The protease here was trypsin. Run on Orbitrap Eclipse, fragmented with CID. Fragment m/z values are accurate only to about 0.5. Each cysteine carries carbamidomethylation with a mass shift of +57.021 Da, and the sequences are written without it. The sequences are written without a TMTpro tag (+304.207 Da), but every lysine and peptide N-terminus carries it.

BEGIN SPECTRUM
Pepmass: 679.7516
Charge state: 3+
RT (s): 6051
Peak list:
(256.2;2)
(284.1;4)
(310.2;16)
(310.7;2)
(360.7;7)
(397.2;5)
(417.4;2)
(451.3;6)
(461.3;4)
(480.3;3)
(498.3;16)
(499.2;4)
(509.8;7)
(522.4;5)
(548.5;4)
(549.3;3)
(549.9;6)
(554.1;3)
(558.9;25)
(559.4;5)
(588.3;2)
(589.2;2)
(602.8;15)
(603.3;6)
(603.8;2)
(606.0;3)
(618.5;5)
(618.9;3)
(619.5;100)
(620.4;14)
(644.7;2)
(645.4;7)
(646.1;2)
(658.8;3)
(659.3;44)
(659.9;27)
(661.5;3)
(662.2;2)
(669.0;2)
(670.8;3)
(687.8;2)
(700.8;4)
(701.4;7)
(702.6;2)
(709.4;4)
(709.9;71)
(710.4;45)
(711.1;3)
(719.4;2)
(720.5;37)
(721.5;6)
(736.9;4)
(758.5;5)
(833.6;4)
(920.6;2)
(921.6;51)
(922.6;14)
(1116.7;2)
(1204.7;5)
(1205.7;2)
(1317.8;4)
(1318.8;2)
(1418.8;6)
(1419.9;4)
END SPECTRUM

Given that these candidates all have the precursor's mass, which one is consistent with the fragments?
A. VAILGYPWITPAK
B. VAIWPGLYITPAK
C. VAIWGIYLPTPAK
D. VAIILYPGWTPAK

A fits best. Totals of matched b and y ions: 18 for A, 13 for B, 10 for C and 11 for D.

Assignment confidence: 99%
What each peak is: 451.3 y1, 522.4 y2, 619.5 y3, 310.2 y3++, 720.5 y4, 833.6 y5, 1116.7 y7, 558.9 y7++, 758.5 b5, 921.6 b6, 461.3 b6++, 1204.7 b8, 602.8 b8++, 1317.8 b9, 659.3 b9++, 1418.8 b10, 709.9 b10++, 549.9 y7-H2O++, 620.4 y3 iso1, 721.5 y4 iso1, 922.6 b6 iso1, 1205.7 b8 iso1, 1318.8 b9 iso1, 1419.9 b10 iso1